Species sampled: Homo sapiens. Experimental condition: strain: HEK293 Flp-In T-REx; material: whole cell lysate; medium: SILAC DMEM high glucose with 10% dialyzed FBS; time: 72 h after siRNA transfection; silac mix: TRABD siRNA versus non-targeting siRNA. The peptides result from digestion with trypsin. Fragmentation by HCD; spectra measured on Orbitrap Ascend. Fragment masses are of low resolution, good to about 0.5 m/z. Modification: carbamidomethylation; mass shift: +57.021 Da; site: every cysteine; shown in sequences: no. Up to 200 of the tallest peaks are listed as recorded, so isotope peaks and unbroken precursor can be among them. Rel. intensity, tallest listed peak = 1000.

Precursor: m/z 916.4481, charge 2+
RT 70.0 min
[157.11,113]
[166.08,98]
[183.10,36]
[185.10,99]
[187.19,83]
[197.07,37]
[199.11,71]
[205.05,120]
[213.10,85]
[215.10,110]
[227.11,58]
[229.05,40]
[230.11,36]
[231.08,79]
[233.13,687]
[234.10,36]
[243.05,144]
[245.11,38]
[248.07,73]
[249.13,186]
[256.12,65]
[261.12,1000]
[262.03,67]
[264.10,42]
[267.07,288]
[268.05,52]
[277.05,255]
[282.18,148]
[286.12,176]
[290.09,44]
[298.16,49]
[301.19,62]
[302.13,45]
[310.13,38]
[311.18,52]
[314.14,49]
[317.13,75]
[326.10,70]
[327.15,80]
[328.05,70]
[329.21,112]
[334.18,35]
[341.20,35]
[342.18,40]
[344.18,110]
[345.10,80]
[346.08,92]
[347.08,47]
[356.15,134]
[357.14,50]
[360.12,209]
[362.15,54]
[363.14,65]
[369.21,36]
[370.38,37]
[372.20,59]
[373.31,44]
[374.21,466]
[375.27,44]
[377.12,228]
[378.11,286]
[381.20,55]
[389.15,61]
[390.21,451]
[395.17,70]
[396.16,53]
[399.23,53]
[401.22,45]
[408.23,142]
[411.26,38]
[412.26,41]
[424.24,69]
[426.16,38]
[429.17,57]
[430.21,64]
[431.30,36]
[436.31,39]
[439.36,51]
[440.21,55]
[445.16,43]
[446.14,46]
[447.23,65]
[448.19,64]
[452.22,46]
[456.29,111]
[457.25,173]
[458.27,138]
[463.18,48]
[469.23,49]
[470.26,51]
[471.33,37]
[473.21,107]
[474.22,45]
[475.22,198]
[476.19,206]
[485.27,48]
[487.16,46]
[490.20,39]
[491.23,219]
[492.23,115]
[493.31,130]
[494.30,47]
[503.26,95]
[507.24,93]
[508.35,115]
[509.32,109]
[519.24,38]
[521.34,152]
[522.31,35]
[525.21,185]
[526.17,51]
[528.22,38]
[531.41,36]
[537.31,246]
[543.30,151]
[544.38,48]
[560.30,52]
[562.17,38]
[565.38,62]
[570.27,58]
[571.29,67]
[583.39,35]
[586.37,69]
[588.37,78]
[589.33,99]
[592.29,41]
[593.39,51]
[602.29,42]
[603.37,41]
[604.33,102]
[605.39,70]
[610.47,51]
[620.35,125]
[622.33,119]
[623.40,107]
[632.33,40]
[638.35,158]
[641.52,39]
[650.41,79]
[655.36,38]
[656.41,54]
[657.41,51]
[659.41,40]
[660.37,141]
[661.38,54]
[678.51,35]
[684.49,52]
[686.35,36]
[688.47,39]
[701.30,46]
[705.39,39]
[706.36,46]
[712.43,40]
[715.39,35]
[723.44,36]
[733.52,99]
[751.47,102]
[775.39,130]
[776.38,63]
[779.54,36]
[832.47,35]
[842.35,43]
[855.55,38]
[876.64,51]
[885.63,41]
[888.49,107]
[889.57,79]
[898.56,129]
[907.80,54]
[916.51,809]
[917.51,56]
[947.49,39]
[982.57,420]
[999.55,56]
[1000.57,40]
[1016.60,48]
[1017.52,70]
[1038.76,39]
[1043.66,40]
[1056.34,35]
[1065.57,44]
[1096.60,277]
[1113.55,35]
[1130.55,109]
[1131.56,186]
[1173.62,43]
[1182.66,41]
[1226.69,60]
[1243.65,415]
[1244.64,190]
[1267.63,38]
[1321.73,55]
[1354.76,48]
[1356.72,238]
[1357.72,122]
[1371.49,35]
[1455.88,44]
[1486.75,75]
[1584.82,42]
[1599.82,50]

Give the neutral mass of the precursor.
The value is 1830.882 Da, the product of (m/z − 1.00728) and 2.

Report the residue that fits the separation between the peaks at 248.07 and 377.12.
The observed gap, 129.05, agrees with the residue mass of glutamate (E), 129.04.

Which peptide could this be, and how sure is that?
1. SCEVLFNPFDDIIPR[Label:13C(6)15N(4)]	99%

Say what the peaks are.
y1 (185.10), y2 (282.18), y4 (508.35), y5 (623.40), y8 (982.57), y9 (1096.60), y10 (1243.65), y10++ (622.33), y11 (1356.72), y12 (1455.88), y13 (1584.82), b2 (248.07), b3 (377.12), b4 (476.19), b5 (589.33), b8 (947.49), b5-H2O (571.29), b7-H2O (832.47), y10 isotope (1244.64), y11 isotope (1357.72)

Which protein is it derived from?
Spliceosome-associated protein CWC27 homolog (CWC27, Q6UX04), residues 163 to 177.

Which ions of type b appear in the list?
b2, b3, b4, b5 and b8.

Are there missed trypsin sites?
It has none.

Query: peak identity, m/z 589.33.
Assignment for m/z 589.33: b5, i.e. the first 5 residues (SCEVL), charge 1+.